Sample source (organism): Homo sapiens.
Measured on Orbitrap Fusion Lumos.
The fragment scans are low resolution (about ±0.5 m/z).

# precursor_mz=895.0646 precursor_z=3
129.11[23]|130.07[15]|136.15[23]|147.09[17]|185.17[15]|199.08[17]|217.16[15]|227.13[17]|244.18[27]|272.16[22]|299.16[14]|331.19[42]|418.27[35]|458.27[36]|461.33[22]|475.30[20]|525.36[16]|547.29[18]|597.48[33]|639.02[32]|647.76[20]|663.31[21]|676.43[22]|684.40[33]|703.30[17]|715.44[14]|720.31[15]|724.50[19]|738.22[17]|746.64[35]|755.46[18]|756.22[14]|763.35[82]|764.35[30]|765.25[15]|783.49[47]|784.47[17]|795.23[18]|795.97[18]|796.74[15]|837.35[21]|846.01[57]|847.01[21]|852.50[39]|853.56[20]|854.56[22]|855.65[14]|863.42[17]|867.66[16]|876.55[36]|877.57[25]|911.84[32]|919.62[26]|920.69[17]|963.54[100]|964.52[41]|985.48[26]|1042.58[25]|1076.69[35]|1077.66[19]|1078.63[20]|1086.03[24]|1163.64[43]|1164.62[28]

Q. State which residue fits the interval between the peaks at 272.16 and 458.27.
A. Observed 186.11, residue mass 186.08, matched to tryptophan (W).

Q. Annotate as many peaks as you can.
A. y1 +K 147.09; y3 +PS 331.19; y4 +S 418.27; y5 +E 547.29; y6 +E 676.43; y7 +S 763.35; y8 +L 876.55; y9 +S 963.54; y10 +L 1076.69; y11 +S 1163.64; y16^2 867.66; b2 +DR 272.16; b3 +W 458.27; b5 +PE 684.40; b6 +V 783.49; y2-17 217.16; b7-98 852.50; b8-98^2 475.30; b9-98 1078.63; b10-98^2 597.48; b11-98^2 647.76; a2 244.18; b13-98^2 or a6 755.46; y7 M+1 764.35; b6 M+1 784.47; b7-98 M+1 853.56; y8 M+1 877.57; y9 M+1 964.52; y10 M+1 1077.66; y11 M+1 1164.62

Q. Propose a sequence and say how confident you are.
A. DRWPEVS(ph)PEDTQSLSLSEESPSK
Conf.: 98%

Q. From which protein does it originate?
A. Microtubule-associated protein 1A (MAP1A, P78559), residues 1184 to 1206.

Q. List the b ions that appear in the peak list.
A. b2, b3, b5 and b6.

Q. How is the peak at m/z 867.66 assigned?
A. m/z 867.66 corresponds to y16^2, i.e. the last 16 residues (PEDTQSLSLSEESPSK), charge 2+.

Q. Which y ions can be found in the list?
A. y1, y3, y4, y5, y6, y7, y8, y9, y10, y11 and y16.